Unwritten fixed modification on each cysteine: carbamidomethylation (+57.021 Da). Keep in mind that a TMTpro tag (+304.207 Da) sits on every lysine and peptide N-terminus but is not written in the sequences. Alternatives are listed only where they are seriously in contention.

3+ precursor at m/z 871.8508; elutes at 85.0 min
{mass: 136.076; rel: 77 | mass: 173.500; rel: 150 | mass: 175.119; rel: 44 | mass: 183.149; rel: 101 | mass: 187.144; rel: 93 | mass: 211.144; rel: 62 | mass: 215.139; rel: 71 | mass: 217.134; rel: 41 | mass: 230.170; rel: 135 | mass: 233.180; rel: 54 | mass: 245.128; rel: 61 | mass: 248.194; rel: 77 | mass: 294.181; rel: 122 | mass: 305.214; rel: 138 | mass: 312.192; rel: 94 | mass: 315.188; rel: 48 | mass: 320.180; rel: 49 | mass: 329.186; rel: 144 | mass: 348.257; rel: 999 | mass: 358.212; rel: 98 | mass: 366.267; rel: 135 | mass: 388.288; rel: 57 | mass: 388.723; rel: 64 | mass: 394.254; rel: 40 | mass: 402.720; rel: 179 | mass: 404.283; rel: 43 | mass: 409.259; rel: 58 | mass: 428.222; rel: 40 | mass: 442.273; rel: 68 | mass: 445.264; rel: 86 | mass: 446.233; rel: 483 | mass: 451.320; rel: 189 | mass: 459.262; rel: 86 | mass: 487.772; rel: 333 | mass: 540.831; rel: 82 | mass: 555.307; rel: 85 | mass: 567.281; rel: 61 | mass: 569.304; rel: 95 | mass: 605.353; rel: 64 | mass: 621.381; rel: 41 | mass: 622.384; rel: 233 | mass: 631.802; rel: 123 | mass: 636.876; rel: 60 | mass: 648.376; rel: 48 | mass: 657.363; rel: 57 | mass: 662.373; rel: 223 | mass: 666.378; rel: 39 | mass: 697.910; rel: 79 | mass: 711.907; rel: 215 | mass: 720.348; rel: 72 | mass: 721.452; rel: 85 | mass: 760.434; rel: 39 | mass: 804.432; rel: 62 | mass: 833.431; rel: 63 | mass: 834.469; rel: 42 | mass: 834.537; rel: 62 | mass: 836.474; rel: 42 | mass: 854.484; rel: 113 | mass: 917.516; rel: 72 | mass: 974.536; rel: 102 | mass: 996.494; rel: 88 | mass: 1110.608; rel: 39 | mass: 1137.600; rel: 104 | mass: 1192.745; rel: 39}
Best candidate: VKEDENVPFLLVGNK, 99%
Molecular formula: C101[13C]21H200N22[15N]6O33 | Theoretical neutral mass: 2612.5359 Da
Peak assignments:
622.384: y3
662.373: b6^2+
711.907: b7^2+
451.320: y1
305.214: tag ion
721.452: y4
540.831: b4^2+
605.353: b5^2+
834.537: y5
409.259: y5-NH3^2+
404.283: b1
760.434: b8^2+

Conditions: The origin of the sample is Rattus norvegicus. The sample: material: whole brain. Protease: trypsin. How were the spectra acquired? On Orbitrap Fusion, using HCD.